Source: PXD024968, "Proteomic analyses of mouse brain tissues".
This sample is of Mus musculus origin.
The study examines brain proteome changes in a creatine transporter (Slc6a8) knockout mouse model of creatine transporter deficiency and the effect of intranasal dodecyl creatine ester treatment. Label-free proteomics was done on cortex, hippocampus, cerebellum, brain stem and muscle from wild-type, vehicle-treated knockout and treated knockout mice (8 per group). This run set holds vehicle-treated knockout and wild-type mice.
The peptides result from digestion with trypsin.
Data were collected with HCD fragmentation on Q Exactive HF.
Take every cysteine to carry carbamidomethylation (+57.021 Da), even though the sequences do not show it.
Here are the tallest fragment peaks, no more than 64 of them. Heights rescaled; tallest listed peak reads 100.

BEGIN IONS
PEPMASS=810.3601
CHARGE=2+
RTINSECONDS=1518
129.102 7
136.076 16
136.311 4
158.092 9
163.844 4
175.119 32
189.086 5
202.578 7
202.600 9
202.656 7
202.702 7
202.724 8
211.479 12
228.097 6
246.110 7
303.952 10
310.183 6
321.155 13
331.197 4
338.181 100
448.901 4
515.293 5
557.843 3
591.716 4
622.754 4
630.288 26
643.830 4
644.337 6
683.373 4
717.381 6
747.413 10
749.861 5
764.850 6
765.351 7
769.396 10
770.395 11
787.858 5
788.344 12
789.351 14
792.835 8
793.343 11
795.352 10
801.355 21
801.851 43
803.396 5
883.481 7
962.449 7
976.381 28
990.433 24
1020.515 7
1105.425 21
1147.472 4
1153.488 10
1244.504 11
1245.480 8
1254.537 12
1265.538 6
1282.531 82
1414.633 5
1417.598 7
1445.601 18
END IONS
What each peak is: {"y1 +R": 175.119, "y2 +Y": 338.181, "y4 +YE": 630.288, "y7 +GCE": 976.381, "y8 +E": 1105.425, "b2 +ST": 189.086, "b3 +G": 246.110, "b5 +LR": 515.293, "b6 +E": 644.337, "b9 +GCE": 990.433, "b10 +Y": 1153.488, "b11 +E": 1282.531, "b12 +Y": 1445.601, "y1-NH3": 158.092, "y2-NH3": 321.155, "y9-NH3": 1244.504, "y9-NH3 2+": 622.754, "b3-H2O": 228.097, "a11": 1254.537, "a12": 1417.598, "prec-H2O 2+": 801.355, "prec-NH3 2+": 801.851, "imm(Y)": 136.076}
Best candidate: STGLREGCEYEYR
Certainty: confident
Formula: C67H102N20O25S; Calculated mass: 1618.7046 Da; Precursor error: +0.7 ppm; Explained intensity: 65%; From protein: Titin (Ttn, A2ASS6); Protein positions: 27833-27845; Protein's organism: Mus musculus; Observed mass: 1618.706 Da; Stretches of unproven order: S1-T2, L4-R5, G7-E9